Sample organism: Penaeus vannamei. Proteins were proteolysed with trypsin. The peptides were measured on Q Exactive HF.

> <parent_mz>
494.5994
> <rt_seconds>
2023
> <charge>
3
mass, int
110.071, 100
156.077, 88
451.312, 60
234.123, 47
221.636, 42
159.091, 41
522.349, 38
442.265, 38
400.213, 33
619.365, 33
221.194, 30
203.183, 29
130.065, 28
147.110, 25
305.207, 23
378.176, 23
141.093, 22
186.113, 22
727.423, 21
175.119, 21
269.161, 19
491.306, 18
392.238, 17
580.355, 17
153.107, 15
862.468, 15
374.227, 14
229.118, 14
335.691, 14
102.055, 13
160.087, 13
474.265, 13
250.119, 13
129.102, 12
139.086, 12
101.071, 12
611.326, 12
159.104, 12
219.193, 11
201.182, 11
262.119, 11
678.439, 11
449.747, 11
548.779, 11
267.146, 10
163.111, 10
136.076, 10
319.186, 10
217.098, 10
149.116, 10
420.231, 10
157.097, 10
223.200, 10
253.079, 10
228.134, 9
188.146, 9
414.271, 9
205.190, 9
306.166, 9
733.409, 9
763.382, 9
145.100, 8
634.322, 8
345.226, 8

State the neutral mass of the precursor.
1480.776 Da, from (m/z − 1.00728) × 3.

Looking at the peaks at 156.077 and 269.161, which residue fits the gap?
They sit 113.084 apart, and that matches leucine or isoleucine (L/I) (residue mass 113.084).

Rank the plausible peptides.
* [iTRAQ8plex]-HVEEVESVLH - 99%

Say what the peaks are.
imm E 102.055
imm H 110.071
y1+ 156.077
b1++ 221.636
y4++ 228.134
y2+ 269.161
b3++ 335.691
b4++ 400.213
a1+ 414.271
b1+ 442.265
b5++ 449.747
b7-H2O++ 548.779

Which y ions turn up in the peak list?
y1, y2 and y4.

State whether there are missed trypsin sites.
No missed cleavages.

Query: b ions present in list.
b1, b3, b4 and b5.